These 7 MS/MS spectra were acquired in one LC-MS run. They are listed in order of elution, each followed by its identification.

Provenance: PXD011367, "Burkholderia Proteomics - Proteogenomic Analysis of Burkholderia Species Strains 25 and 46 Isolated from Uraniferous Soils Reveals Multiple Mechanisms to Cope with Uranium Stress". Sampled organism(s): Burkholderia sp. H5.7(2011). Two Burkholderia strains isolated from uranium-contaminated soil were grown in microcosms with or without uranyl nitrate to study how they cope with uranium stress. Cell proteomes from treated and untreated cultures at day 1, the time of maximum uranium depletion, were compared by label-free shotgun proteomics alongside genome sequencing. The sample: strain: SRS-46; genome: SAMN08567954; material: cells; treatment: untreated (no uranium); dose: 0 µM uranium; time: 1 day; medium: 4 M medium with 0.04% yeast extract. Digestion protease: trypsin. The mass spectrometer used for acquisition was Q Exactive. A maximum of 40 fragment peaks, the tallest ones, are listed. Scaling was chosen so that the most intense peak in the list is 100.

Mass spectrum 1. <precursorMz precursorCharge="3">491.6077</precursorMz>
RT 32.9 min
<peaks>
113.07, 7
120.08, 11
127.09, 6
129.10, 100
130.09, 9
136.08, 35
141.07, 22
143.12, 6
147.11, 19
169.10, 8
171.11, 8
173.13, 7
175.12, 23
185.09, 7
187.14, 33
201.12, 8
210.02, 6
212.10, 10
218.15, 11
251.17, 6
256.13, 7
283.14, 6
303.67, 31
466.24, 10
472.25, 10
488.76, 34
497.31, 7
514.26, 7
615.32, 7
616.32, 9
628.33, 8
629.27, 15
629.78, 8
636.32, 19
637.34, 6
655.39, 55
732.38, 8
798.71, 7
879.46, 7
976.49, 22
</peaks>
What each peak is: 129.10 [y1-H2O]; 488.76 [y9(2+)]; 976.49 [y9]; 147.11 [y1]; 218.15 [y2]; 120.08 [imm. F]; 616.32 [y12(2+)]; 130.09 [y1-NH3]; 628.33 [b12(2+)]; 732.38 [y7]; 201.12 [y2-NH3]; 256.13 [internal SPA]; 497.31 [b5]; 879.46 [y8]
Candidate sequences:
1) KLSPAPFGVKDDAK - 90%

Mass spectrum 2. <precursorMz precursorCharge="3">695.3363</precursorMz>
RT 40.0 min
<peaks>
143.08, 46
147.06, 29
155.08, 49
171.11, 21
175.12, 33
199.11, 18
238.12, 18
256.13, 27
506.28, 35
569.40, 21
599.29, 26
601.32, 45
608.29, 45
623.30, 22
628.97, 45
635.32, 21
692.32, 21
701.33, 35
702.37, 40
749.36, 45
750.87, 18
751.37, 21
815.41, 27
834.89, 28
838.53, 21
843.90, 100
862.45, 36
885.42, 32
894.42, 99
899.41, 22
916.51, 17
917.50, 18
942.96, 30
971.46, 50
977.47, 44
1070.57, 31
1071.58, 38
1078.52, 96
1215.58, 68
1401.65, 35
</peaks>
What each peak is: 843.90 [y14(2+)]; 894.42 [y15(2+)]; 1078.52 [y9]; 1215.58 [y10]; 971.46 [y17(2+)]; 155.08 [internal GP]; 143.08 [b2]; 749.36 [y6]; 628.97 [y16(3+)]; 608.29 [y10(2+)]; 977.47 [y8]; 862.45 [y7]; 701.33 [y11(2+)]; 1401.65 [y11]; 506.28 [y4]; 175.12 [y1]; 885.42 [y15-H2O(2+)]; 942.96 [y16(2+)]; 834.89 [y14-H2O(2+)]; 256.13 [internal GPT]; 599.29 [y10-H2O(2+)]; 692.32 [y11-H2O(2+)]; 635.32 [y5]; 751.37 [y12(2+)+i]; 171.11 [internal PT-CO]; 199.11 [internal PT]; 238.12 [internal GPT-H2O]; 750.87 [y12(2+)]
Candidate sequences:
1) AAGPTGEVWHTDINESMLR - 99%

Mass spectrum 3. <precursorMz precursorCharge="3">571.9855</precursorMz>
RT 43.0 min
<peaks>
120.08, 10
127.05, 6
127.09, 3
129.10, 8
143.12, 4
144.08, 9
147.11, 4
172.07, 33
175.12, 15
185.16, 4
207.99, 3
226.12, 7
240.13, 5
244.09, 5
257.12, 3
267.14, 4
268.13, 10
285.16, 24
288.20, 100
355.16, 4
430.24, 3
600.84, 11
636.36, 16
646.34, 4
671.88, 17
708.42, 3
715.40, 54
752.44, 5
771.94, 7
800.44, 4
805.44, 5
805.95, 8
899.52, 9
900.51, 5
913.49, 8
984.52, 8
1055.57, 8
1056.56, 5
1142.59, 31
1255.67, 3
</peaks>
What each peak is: 288.20 [y2]; 715.40 [y13(2+)]; 172.07 [b2]; 285.16 [b3]; 671.88 [y12(2+)]; 636.36 [y11(2+)]; 175.12 [y1]; 600.84 [y10(2+)]; 268.13 [b3-NH3]; 120.08 [imm. F]; 144.08 [a2]; 771.94 [y14(2+)]; 752.44 [y6-NH3]; 267.14 [b3-H2O]; 355.16 [b4-NH3]; 257.12 [internal AGQ]
Candidate sequences:
1) NGLSAAGQVFPLRDIR - 99%

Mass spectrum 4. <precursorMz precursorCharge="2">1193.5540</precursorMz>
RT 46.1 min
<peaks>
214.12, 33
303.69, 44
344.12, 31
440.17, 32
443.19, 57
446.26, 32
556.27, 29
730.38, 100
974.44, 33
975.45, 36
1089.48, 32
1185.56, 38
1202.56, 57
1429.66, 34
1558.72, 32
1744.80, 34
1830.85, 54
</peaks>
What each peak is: 730.38 [y6]; 1202.56 [y10]; 443.19 [b4]; 1830.85 [y16]; 1185.56 [y10-NH3]; 975.45 [y8+i]; 1429.66 [y12]; 974.44 [y8]; 214.12 [b2]; 1558.72 [y13]; 1089.48 [y9]; 446.26 [y4]; 344.12 [internal NND]; 556.27 [b5]
Candidate sequences:
1) VNNDLSNAEQVLDEDHFGLEK - 90%

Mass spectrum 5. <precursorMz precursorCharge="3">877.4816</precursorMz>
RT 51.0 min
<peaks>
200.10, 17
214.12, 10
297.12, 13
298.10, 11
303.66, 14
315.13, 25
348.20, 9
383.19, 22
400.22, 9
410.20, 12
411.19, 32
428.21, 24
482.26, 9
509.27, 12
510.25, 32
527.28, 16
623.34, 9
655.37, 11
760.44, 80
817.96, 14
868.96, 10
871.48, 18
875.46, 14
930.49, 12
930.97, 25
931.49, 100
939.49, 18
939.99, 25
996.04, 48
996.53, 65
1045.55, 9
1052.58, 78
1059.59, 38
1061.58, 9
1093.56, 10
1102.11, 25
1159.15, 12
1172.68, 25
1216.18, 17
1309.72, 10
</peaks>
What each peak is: 931.49 [y8]; 1052.58 [y18(2+)]; 996.53 [y17(2+)+i]; 996.04 [y17(2+)]; 411.19 [b4-NH3]; 510.25 [b5-NH3]; 1102.11 [y19(2+)]; 315.13 [b3]; 939.99 [y16(2+)+i]; 930.97 [y16-NH3(2+)]; 428.21 [b4]; 871.48 [precursor-H2O(3+)]; 939.49 [y16(2+)]; 200.10 [b2]; 527.28 [b5]; 875.46 [y15(2+)]; 297.12 [b3-H2O]; 509.27 [b5-H2O]; 410.20 [b4-H2O]; 930.49 [y16-H2O(2+)]; 298.10 [b3-NH3]; 400.22 [a4]; 623.34 [b6-NH3]; 348.20 [internal PLH]
Candidate sequences:
1) QADLVILQQDPLHVEPTGPYQLR - 90%

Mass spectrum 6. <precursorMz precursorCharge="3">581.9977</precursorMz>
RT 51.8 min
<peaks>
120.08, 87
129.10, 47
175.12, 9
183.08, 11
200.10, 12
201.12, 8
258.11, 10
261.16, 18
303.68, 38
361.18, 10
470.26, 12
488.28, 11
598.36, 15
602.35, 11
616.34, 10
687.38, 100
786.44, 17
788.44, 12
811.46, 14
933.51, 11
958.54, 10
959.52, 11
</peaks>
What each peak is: 687.38 [y7]; 120.08 [imm. F]; 129.10 [y1-H2O]; 261.16 [y3]; 786.44 [y8]; 598.36 [b6]; 811.46 [b8]; 200.10 [internal AQ]; 933.51 [y9]; 488.28 [y5]; 958.54 [b9]; 258.11 [internal AGE]; 616.34 [y6]
Candidate sequences:
1) VKAGELVNFVAQQVGGK - 90%

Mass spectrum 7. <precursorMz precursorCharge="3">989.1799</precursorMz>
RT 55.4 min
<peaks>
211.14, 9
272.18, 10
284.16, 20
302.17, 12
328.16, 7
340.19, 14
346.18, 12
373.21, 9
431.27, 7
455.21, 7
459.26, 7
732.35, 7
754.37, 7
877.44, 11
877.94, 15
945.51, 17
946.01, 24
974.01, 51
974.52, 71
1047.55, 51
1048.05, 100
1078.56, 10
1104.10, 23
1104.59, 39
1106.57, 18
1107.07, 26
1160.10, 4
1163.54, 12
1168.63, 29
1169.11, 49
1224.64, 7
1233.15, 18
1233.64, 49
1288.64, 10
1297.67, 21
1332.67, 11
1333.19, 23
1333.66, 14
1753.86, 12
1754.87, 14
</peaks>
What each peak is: 1048.05 [y18(2+)+i]; 974.52 [y17(2+)+i]; 974.01 [y17(2+)]; 1047.55 [y18(2+)]; 1104.59 [y19(2+)+i]; 1168.63 [y20(2+)]; 946.01 [y16(2+)+i]; 1104.10 [y19(2+)]; 284.16 [b3-H2O]; 1233.15 [y21(2+)]; 945.51 [y16(2+)]; 302.17 [b3]; 1332.67 [y23(2+)]; 1288.64 [y22-NH3(2+)]; 373.21 [b4]; 1224.64 [y21-NH3(2+)]; 732.35 [y6]; 1160.10 [y20-NH3(2+)]
Candidate sequences:
1) STIAQEEIFGPVLSIITYRDEEEAVR - 90%